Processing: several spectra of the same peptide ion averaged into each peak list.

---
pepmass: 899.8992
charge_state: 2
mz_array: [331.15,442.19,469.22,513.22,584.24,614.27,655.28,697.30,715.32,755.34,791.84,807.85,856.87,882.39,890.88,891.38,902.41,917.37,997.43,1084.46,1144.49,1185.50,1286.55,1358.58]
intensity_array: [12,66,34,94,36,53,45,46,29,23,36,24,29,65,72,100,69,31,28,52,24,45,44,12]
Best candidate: SPEQATTSDQVADMYR
Reliability: confident
Also possible: none
PTMs: none | Monoisotopic mass: 1797.7839 Da | Share of listed intensity explained: 83% | Bond coverage: 10 of 15
Peak assignments: 891.38 is prec-NH3++ | 513.22 is b5 | 890.88 is prec-H2O++ | 442.19 is b4 | 882.39 is y7 | 614.27 is b6 | 1084.46 is y9 | 697.30 is b7-H2O | 1185.50 is y10 | 655.28 is y5 | 1286.55 is y11 | 584.24 is y4 | 469.22 is y3 | 917.37 is b9 | 715.32 is b7 | 997.43 is y8 | 1144.49 is b11 | 807.85 is y14++

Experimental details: Taxon: Zea mays. The data were collected using CID fragmentation.